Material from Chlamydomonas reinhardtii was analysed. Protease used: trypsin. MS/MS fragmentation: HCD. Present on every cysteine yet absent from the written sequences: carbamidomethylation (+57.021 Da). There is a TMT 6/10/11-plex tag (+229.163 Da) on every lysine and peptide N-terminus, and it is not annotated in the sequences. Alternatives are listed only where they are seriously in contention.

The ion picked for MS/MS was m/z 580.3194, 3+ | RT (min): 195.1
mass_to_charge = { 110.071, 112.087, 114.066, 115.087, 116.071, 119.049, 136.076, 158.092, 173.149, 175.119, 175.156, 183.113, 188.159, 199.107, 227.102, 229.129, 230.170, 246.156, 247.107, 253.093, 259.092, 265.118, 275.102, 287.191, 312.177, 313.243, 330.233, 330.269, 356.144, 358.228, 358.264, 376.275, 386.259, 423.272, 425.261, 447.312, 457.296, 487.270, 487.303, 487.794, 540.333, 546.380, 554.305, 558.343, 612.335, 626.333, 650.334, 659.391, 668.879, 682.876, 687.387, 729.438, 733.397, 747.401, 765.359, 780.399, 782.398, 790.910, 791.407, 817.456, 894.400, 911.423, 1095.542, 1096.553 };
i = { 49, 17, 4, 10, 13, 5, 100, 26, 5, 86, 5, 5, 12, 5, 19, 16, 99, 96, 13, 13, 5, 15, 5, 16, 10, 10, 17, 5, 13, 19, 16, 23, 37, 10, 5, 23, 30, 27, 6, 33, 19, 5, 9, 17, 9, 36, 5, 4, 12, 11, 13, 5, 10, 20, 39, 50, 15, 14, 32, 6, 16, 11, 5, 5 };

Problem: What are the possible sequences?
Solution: QEYDEKLEAR
Conf.: secure, 99%
Could also be: none in contention

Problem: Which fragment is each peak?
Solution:
y1: 175.119
y2: 246.156
y5^2+: 423.272
y6^2+: 487.794
b1: 358.228
b2: 487.270
b3: 650.334
b4: 765.359
b5: 894.400
b6^2+: 626.333
b7^2+: 682.876
b8^2+: 747.401
y1-17: 158.092
y2-17: 229.129
a1: 330.233
int. EKLE: 729.438
R-17 immonium: 112.087
Y immonium: 136.076
cleaved tag: 230.170

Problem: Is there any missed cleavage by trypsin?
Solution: 1 missed, following K6.